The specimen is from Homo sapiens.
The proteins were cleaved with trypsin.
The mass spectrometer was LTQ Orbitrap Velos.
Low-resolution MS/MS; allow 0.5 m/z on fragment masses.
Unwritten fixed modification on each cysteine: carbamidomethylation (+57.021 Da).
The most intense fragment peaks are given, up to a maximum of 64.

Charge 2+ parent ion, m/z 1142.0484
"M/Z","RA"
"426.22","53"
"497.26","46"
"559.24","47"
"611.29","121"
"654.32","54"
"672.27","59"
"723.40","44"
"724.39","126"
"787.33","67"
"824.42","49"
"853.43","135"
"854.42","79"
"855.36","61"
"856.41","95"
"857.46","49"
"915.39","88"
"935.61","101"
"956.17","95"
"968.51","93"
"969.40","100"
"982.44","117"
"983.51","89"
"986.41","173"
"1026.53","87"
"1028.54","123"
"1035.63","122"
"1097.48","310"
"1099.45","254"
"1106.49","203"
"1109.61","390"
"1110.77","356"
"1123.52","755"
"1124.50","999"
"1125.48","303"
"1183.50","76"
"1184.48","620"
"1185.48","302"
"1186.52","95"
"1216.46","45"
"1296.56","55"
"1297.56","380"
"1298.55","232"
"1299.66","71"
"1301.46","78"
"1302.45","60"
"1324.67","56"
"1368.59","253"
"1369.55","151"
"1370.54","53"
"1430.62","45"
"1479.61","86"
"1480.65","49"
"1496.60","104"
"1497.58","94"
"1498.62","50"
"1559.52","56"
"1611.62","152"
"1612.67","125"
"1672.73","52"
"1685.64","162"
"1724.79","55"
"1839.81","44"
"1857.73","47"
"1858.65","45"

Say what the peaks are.
497.26 y4 | 611.29 y5 +N | 724.39 y6 +L | 853.43 y7 +E | 982.44 y8 +E | 1097.48 y9 +D | 1184.48 y10 +S | 1297.56 y11 +L | 1368.59 y12 +A | 1496.60 y13 +Q | 1611.62 y14 +D | 1724.79 y15 +L | 559.24 b5 | 672.27 b6 +L | 787.33 b7 +D | 915.39 b8 +Q | 986.41 b9 +A | 1099.45 b10 +L | 1186.52 b11 +S | 1301.46 b12 +D | 1430.62 b13 +E | 1559.52 b14 +E | 1672.73 b15 +L | 1857.73 b17 +NA | 1479.61 y13-NH3 | 654.32 b6-H2O | 968.51 b9-H2O | 969.40 b9-NH3 | 854.42 y7 iso1 | 983.51 y8 iso1 | 1185.48 y10 iso1 | 1298.55 y11 iso1 | 1302.45 b12 iso1 | 1369.55 y12 iso1 | 1480.65 y13-NH3 iso1 | 1497.58 y13 iso1 | 1612.67 y14 iso1 | 1858.65 b17 iso1

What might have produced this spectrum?
LSDQDLDQALSDEELNAFQK[Label:2H(4)]
Certainty: 0.99
Alternative assignments: none

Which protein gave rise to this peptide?
Mitochondrial Rho GTPase 2 (RHOT2, Q8IXI1), residues 195 to 214.

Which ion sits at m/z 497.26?
m/z 497.26 corresponds to y4, i.e. the last 4 residues (AFQK), charge 1+.

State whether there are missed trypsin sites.
Missed cleavages: none.

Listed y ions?
y4, y5, y6, y7, y8, y9, y10, y11, y12, y13, y14 and y15.